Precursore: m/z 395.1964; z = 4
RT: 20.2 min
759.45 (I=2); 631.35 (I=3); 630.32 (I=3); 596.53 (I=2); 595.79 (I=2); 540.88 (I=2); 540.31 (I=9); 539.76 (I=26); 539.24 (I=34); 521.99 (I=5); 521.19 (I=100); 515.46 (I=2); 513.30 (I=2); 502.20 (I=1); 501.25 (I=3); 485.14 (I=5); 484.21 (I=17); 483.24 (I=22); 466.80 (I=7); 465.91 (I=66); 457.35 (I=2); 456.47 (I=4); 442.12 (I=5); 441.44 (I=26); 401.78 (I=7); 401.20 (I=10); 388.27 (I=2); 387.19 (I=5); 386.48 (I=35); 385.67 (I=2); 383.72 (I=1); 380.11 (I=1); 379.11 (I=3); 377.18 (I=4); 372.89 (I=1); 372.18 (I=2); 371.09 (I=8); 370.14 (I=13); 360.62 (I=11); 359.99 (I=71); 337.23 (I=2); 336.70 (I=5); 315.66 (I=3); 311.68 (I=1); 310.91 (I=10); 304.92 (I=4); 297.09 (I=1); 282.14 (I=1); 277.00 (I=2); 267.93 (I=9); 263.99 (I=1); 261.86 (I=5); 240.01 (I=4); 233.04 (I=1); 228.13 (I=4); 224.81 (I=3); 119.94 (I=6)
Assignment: QQMIFEEHGFRR
ID confidence: secure
PTMs: none | Formula: C69H104N22O19S | Calculated monoisotopic mass: 1576.7569 Da | Explained intensity: 46% | Cleavages seen: 5 of 11 | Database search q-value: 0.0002 | Precursor neutral mass: 1576.756 Da | Termini: one end was not made by the enzyme | Residues the ladder does not order: M3-I4, H8-R12
Assignments: 119.94 is immonium F, 310.91 is y(7)+++, 336.70 is y(5)++, 359.99 is y(8)+++ or a(3), 370.14 is b(3)-H2O, 401.20 is y(6)++, 441.44 is y(10)+++, 465.91 is y(7)++, 483.24 is b(4)-H2O, 501.25 is b(4), 502.20 is b(4) 13C, 539.24 is y(8)++, 630.32 is b(5)-H2O

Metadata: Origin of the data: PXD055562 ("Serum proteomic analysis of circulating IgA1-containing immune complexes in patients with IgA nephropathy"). The sample under study is from Homo sapiens. The study asks which serum proteins travel with IgA1 in circulating immune complexes in IgA nephropathy. Serum IgA1 from patients and healthy controls was purified and separated by size exclusion chromatography into three molecular forms: immune complexes, polymeric IgA1 and monomeric IgA1. Each form was proteolytically digested and its proteome profiled by LC-MS. Proteins were cut into peptides with trypsin. Mass spectrometer: LTQ Orbitrap Velos. Fragments were measured at unit resolution, so match them within 0.5 m/z.